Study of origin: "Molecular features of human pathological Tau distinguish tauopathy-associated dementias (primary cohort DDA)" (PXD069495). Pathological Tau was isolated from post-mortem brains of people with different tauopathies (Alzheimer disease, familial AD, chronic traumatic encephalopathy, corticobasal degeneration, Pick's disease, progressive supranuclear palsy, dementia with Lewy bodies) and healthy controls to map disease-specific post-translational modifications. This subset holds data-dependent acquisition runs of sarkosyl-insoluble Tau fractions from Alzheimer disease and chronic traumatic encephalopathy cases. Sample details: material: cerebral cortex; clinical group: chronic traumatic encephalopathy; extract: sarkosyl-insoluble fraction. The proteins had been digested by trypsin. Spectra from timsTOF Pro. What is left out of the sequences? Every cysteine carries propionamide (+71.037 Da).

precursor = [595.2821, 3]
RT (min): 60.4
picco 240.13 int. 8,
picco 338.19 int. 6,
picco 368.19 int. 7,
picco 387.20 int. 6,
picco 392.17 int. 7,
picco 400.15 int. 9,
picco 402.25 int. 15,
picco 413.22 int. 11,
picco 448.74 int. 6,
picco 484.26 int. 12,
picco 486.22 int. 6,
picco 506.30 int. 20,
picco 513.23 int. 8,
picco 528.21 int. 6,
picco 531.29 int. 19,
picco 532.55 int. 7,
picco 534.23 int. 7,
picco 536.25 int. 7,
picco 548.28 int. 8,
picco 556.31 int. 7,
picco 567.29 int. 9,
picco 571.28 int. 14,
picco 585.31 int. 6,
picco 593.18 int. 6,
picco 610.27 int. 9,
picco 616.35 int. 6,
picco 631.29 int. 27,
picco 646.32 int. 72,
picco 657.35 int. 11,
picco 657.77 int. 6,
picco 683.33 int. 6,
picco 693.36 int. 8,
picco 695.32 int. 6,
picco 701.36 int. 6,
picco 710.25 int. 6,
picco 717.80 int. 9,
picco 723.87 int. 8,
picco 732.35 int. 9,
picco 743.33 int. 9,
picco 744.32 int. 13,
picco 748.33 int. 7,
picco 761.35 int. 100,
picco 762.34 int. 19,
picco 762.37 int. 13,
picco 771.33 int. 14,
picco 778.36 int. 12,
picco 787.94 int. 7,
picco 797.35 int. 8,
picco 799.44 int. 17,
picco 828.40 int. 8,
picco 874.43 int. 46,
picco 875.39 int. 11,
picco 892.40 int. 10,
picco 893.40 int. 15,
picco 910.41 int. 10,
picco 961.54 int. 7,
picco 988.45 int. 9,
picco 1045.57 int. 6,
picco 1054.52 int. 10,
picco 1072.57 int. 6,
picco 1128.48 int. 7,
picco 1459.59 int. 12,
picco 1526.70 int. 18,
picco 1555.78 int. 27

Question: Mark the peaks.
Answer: y3 +NIR at 402.25, y4 +E at 531.29, y5 +D at 646.32, y6 +D at 761.35, y7 +L at 874.43, y8 +N at 988.45, y12 at 1526.70, b7 at 910.41, y6-18 at 743.33, y6-17 at 744.32, y8-17^2+ at 486.22, b2-18 at 240.13, b4-18 at 484.26, b5-64 at 585.31, b5-18 at 631.29, b6-18 at 778.36, b7-18 at 892.40, b7-17 at 893.40

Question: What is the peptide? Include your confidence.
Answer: EKPFM(+15.99)FNLDDENIR [0.99]

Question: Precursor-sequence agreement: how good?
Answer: Error -0.1 ppm vs. calculated m/z 595.2822.

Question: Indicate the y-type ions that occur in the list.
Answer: y3, y4, y5, y6, y7, y8 and y12.